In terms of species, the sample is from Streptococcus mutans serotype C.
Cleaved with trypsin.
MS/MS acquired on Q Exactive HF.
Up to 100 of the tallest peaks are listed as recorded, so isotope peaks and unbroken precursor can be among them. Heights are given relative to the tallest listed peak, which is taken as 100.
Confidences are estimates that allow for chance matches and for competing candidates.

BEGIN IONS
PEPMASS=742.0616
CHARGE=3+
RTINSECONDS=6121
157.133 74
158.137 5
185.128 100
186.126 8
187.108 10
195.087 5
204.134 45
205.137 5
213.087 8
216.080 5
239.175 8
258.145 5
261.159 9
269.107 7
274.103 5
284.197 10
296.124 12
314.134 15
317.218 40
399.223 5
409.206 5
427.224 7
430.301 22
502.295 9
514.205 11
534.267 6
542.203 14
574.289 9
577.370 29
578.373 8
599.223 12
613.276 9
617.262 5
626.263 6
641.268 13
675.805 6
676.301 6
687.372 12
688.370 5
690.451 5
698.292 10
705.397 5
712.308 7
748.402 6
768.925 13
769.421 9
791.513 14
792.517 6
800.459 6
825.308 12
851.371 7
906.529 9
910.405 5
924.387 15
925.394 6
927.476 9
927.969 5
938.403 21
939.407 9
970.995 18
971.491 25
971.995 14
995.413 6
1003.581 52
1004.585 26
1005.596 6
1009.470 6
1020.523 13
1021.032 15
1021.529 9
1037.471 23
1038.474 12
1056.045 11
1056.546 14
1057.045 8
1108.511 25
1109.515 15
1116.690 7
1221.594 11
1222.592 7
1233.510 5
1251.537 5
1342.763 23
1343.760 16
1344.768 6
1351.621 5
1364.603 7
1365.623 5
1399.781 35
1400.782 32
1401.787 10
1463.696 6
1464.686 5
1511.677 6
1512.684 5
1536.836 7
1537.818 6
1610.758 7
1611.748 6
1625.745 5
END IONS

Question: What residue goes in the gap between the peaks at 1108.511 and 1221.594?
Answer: The spacing comes out at 113.083. That corresponds to leucine or isoleucine (L/I), residue mass 113.084.

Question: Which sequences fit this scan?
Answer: {"IAVSGEMHGPELPDTIFLLGK": 0.99}

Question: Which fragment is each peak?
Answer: 204.134 (y2), 317.218 (y3), 430.301 (y4), 577.370 (y5), 690.451 (y6), 906.529 (y8), 1003.581 (y9), 502.295 (y9^2), 1342.763 (y12), 1399.781 (y13), 1536.836 (y14), 768.925 (y14^2), 927.476 (y17^2), 970.995 (y18^2), 1020.523 (y19^2), 1056.045 (y20^2), 185.128 (b2), 284.197 (b3), 1108.511 (b11), 1221.594 (b12), 187.108 (y2-17), 157.133 (a2), 195.087 (internal-HG), 213.087 (internal-PD), 258.145 (internal-AVS), 261.159 (internal-IF), 269.107 (internal-MH), 274.103 (internal-SGE), 296.124 (internal-PDT-18), 314.134 (internal-PDT), 574.289 (internal-PDTIF), 687.372 (internal-PDTIFL), 158.137 (a2 M+1), 205.137 (y2 M+1), 578.373 (y5 M+1), 688.370 (internal-PDTIFL M+1), 769.421 (y14^2 M+1), 971.491 (y18^2 M+1), 971.995 (y18^2 M+2), 1004.585 (y9 M+1), 1005.596 (y9 M+2), 1021.032 (y19^2 M+1), 1021.529 (y19^2 M+2), 1056.546 (y20^2 M+1), 1057.045 (y20^2 M+2), 1109.515 (b11 M+1), 1222.592 (b12 M+1), 1343.760 (y12 M+1), 1344.768 (y12 M+2), 1400.782 (y13 M+1), 1401.787 (y13 M+2)